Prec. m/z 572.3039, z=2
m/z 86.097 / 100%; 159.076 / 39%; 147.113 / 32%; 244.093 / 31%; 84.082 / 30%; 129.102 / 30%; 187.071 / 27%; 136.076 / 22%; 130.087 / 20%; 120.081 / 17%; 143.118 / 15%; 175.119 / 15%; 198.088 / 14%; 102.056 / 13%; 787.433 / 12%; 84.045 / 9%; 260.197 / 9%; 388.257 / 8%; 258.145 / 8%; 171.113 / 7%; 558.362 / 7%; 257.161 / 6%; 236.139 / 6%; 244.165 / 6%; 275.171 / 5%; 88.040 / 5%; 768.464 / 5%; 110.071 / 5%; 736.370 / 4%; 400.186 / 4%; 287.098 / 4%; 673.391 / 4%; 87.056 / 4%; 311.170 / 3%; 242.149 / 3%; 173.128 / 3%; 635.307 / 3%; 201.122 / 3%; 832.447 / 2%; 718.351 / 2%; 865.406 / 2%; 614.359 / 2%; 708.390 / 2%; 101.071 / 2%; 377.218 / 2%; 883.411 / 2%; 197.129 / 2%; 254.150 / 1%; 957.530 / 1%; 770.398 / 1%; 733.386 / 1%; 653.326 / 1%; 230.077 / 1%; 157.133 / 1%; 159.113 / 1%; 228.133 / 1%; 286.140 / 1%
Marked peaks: 147.113 [y1] | 275.171 [y2] | 388.257 [y3] | 558.362 [y5] | 673.391 [y6] | 787.433 [y7] | 957.530 [y9] | 187.071 [b2] | 244.093 [b3] | 129.102 [y1-H2O] | 130.087 [y1-NH3] | 257.161 [y2-H2O] | 258.145 [y2-NH3] | 770.398 [y7-NH3] | 88.040 [a1] | 159.076 [a2] | 143.118 [GL-CO internal] | 171.113 [GL internal] | 228.133 [LN internal] | 230.077 [ND internal] | 242.149 [LQ internal] | 286.140 [DGL internal] | 287.098 [NDG internal] | 400.186 [GLND internal] | 84.045 [immonium Q-NH3] | 84.082 [immonium K-NH3] | 86.097 [immonium L/I] | 87.056 [immonium N] | 101.071 [immonium Q]
Top hit: DAGLNDGLLQK (prob. 99%)
PTMs: none; Theoretical neutral mass: 1142.5932 Da; Bond coverage: 8 of 10; Residues the ladder does not order: D1-A2, G7-L8

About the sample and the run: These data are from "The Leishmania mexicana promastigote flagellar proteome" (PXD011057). Biological source: Leishmania mexicana MHOM/GT/2001/U1103. Sample conditions: run type: fraction series; time: promastigote stage; material: deflagellated cell bodies; extract: detergent-soluble (1% octylglucoside supernatant); fraction: gel slice 3. Cleaved with trypsin. Spectra were acquired on Q Exactive.